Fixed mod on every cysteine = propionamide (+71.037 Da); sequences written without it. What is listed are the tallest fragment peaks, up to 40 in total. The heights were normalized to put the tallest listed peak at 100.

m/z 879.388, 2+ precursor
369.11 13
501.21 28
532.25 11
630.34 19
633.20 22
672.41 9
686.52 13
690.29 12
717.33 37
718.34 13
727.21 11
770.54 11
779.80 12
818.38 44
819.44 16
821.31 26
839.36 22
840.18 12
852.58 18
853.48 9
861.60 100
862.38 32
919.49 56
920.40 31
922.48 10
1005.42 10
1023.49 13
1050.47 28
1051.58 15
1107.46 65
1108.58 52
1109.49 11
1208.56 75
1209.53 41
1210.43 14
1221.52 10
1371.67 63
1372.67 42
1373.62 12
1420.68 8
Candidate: EASVYTGMTTSEYYR, very high, 99%
Elemental formula: C76H112N18O28S
Intensity explained: 76%
Bonds covered: 10 of 14
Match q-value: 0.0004
Measured neutral mass: 1756.761 Da
Residues whose order the peaks leave open: E1-V4, Y14-R15
Marked peaks: b4-H2O 369.11 | y3 501.21 | b5-H2O 532.25 | y4 630.34 | b6-H2O 633.20 | y11^2 686.52 | b7-H2O 690.29 | y5 717.33 | y5 isotope 718.34 | y13-H2O^2 770.54 | y6 818.38 | y6 isotope 819.44 | b8-H2O 821.31 | b8 839.36 | b8 isotope 840.18 | y7 919.49 | y7 isotope 920.40 | b9-H2O 922.48 | b10-H2O 1023.49 | y8 1050.47 | y8 isotope 1051.58 | y9 1107.46 | y9 isotope 1108.58 | y10 1208.56 | y10 isotope 1209.53 | y11 1371.67 | y11 isotope 1372.67 | b13 1420.68

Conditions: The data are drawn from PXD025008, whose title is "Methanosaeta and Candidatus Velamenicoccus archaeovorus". Proteins were proteolysed with trypsin. Instrument: LTQ Orbitrap Velos; fragmentation: CID. MS2 resolution: low (0.5 m/z tolerance).